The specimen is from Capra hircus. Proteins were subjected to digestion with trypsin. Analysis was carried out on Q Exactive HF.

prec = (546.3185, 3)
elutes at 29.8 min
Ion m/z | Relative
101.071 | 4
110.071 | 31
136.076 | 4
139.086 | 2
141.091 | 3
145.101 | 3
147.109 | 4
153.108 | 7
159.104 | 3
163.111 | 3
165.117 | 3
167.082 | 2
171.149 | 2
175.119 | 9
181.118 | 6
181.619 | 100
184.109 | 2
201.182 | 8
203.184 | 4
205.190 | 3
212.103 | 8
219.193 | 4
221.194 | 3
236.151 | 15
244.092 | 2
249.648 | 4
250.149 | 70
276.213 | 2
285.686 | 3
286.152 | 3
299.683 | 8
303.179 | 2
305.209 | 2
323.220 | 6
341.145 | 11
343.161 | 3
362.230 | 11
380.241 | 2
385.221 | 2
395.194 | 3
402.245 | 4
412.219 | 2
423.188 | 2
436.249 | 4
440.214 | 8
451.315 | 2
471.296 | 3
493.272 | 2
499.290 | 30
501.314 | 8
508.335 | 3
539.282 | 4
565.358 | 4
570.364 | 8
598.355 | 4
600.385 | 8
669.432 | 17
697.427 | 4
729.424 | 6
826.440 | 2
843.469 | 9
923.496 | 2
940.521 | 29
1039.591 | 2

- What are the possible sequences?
  1) (itraq8)-H(cam)VVPNEVVVQR (prob. 90%)

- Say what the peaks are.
  Imm-Q (101.071) | Imm-H (110.071) | y1+ (175.119) | internal PN-CO (184.109) | internal PN (212.103) | internal NE (244.092) | b1++ (250.149) | y2-NH3+ (286.152) | b2++ (299.683) | y2+ (303.179) | internal PNE (341.145) | internal NEV (343.161) | y3-NH3+ (385.221) | y3+ (402.245) | internal VPNE (440.214) | a1+ (471.296) | b1+ (499.290) | y4+ (501.314) | internal PNEVV (539.282) | a2+ (570.364) | b2+ (598.355) | y5+ (600.385) | a3+ (669.432) | b3+ (697.427) | y6+ (729.424) | y7-NH3+ (826.440) | y7+ (843.469) | y8-NH3+ (923.496) | y8+ (940.521) | y9+ (1039.591)